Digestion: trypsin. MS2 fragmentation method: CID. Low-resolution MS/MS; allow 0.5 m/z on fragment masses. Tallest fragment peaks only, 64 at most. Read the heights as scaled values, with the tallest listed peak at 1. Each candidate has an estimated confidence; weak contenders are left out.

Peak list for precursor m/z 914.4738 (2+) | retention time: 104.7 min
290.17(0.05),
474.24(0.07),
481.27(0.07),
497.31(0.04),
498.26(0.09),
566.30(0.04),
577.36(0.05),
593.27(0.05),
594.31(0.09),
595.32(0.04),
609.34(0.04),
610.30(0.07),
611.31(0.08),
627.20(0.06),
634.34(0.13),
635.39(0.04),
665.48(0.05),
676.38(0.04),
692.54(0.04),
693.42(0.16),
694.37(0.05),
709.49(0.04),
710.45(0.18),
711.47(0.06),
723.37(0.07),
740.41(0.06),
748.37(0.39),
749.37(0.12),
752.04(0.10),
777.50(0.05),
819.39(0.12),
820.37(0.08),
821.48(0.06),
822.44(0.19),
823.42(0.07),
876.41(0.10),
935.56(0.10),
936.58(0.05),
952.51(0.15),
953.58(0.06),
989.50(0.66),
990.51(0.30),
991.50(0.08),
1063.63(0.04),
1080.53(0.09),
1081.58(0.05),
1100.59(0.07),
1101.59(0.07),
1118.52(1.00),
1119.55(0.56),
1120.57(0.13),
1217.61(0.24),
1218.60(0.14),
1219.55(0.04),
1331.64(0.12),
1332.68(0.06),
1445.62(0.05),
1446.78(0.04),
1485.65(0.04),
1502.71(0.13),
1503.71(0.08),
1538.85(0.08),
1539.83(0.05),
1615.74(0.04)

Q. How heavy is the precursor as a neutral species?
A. 1826.933 Da, i.e. (m/z − 1.00728) × 2.

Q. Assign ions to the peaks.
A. 290.17 y2 | 474.24 y4 | 634.34 y5 | 748.37 y6 | 819.39 y7 | 876.41 y8 | 989.50 y9 | 1118.52 y10 | 1217.61 y11 | 609.34 y11 2+ | 1331.64 y12 | 1445.62 y13 | 723.37 y13 2+ | 1502.71 y14 | 752.04 y14 2+ | 1615.74 y15 | 497.31 b5 | 611.31 b6 | 710.45 b7 | 952.51 b9 | 1080.53 b11 | 1538.85 b15 | 1100.59 y10-H2O | 1101.59 y10-NH3 | 1485.65 y14-NH3 | 593.27 b6-H2O | 594.31 b6-NH3 | 692.54 b7-H2O | 693.42 b7-NH3 | 822.44 b8-NH3 | 935.56 b9-NH3 | 1063.63 b11-NH3 | 595.32 b6-NH3 M+1 | 635.39 y5 M+1 | 694.37 b7-NH3 M+1 | 711.47 b7 M+1 | 749.37 y6 M+1 | 820.37 y7 M+1 | 823.42 b8-NH3 M+1 | 936.58 b9-NH3 M+1 | 953.58 b9 M+1 | 990.51 y9 M+1 | 1081.58 b11 M+1 | 1119.55 y10 M+1 | 1218.60 y11 M+1 | 1332.68 y12 M+1 | 1446.78 y13 M+1 | 1503.71 y14 M+1 | 1539.83 b15 M+1

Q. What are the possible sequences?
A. VIIGNNVELGANC[Carbamidomethyl]AIDR (very high, 99%)